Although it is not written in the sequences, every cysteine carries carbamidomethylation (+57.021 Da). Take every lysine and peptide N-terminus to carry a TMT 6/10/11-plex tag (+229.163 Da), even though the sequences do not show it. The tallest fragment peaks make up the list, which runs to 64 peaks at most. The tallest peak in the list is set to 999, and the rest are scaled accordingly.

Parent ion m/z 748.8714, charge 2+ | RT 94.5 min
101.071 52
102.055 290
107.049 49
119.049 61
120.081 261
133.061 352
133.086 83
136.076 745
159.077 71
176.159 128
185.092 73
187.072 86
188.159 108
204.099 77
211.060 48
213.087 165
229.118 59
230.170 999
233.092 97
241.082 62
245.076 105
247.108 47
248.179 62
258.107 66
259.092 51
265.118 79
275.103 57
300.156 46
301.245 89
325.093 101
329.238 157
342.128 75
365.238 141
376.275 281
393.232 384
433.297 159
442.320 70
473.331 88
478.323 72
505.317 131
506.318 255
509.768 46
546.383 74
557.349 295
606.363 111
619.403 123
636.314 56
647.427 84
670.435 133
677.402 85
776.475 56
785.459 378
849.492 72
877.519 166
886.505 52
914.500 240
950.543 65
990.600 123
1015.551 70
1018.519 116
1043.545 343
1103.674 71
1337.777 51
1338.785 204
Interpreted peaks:
immonium E 102.055
y1 133.061
immonium Y 136.076
y2-NH3 187.072
y2 204.099
cleaved tag 230.170
a1 301.245
b1 329.238
b2 442.320
b3 557.349
b4 670.435
b5 785.459
a6 886.505
b6 914.500
a7 1015.551
b7 1043.545
Suggested sequence: VIDLDEEYSAN [near certain, 99%]
Modifications: only the fixed ones
Elemental formula: C62[13C]4H102N13[15N]O25
Calculated monoisotopic mass: 1495.7245 Da
Mass error: +2.5 ppm
Share of listed intensity explained: 47%
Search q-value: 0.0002
Peptide ends: one end was not made by the enzyme
Order taken from the database: Y8-S9

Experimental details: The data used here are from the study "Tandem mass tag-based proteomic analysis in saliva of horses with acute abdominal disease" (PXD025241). The sample was prepared from Equus caballus. Conditions of this sample: material: saliva; mixed conditions: acute abdominal disease and healthy horses with pooled internal standard. The peptides result from digestion with trypsin. Acquisition was done on Q Exactive Plus.